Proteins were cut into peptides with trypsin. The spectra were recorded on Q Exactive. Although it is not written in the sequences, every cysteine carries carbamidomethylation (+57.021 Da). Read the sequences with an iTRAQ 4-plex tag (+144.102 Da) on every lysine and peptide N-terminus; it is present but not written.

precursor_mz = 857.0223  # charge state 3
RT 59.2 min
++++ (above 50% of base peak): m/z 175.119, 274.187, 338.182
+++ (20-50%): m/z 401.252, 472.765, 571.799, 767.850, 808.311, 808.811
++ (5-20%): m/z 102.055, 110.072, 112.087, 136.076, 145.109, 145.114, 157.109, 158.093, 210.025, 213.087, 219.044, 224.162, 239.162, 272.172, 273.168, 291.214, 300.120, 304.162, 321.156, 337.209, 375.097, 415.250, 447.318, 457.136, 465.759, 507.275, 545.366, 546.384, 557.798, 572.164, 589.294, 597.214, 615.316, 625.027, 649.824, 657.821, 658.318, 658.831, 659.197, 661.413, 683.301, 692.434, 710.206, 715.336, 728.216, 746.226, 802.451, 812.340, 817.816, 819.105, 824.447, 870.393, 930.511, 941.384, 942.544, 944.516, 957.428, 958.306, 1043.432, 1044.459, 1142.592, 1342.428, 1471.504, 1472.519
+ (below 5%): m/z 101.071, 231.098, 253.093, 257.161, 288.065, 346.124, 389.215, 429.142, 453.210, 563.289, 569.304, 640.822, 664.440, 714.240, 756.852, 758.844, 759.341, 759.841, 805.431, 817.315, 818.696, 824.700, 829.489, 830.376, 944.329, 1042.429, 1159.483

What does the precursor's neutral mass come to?
2568.045 Da; that is (m/z − 1.00728) times 3.

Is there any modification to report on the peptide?
Yes; phosphorylation on S6.

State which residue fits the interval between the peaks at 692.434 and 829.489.
Between the peaks lies a gap of 137.055, matching histidine (H), for which the residue mass is 137.059.

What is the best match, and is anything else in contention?
QKFHDS(+79.97)EGDDTEETEDYR - secure, 99%

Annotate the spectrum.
[(175.119, "y1"), (338.182, "y2"), (453.210, "y3"), (683.301, "y5"), (812.340, "y6"), (941.384, "y7"), (1042.429, "y8"), (273.168, "b1"), (545.366, "b2"), (692.434, "b3"), (829.489, "b4"), (415.250, "b4^2"), (944.516, "b5"), (472.765, "b5^2"), (157.109, "y1-18"), (158.093, "y1-17"), (321.156, "y2-17"), (507.275, "b6-98^2"), (1142.592, "b7-98"), (571.799, "b7-98^2"), (657.821, "b9-98^2"), (715.336, "b10-98^2"), (830.376, "b12-98^2"), (664.440, "a3"), (346.124, "int(DTE)"), (101.071, "immonium Q"), (102.055, "immonium E"), (110.072, "immonium H"), (112.087, "immonium R-17"), (136.076, "immonium Y"), (145.109, "whole tag"), (658.318, "b9-98^2 M+1"), (1043.432, "y8 M+1")]